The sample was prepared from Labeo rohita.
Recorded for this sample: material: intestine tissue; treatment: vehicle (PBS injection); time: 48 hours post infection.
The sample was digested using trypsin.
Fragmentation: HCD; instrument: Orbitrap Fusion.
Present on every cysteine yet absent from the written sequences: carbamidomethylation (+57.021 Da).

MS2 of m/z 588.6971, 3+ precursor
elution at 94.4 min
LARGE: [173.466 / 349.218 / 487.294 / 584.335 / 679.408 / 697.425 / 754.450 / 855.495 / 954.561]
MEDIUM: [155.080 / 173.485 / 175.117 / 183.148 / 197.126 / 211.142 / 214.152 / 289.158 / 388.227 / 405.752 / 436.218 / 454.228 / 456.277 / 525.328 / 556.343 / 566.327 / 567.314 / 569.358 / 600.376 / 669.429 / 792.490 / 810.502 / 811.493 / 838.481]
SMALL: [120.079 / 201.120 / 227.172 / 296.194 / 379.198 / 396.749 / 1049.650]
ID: QLATGLLLVTGPLVVNR - confident, 99%
Mods: none
Chemical formula: C80H142N22O22
Theoretical neutral mass: 1763.0669 Da
Explained intensity: 78%
Cleavages seen: 11 of 16
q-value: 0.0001
Matched peaks:
ion	m/z
y1	175.117
y2	289.158
y3	388.227
y4	487.294
y5	600.376
y6(2+)	349.218
y7	754.450
y8	855.495
y9	954.561
b6	584.335
b7	697.425
b8	810.502
b5-NH3	454.228
b6-H2O	566.327
b6-NH3	567.314
b7-H2O	679.408
b8-H2O	792.490
a2	214.152
a6	556.343
internal-GP	155.080
internal-PL-CO	183.148
internal-VT	201.120
internal-PL	211.142
internal-LL	227.172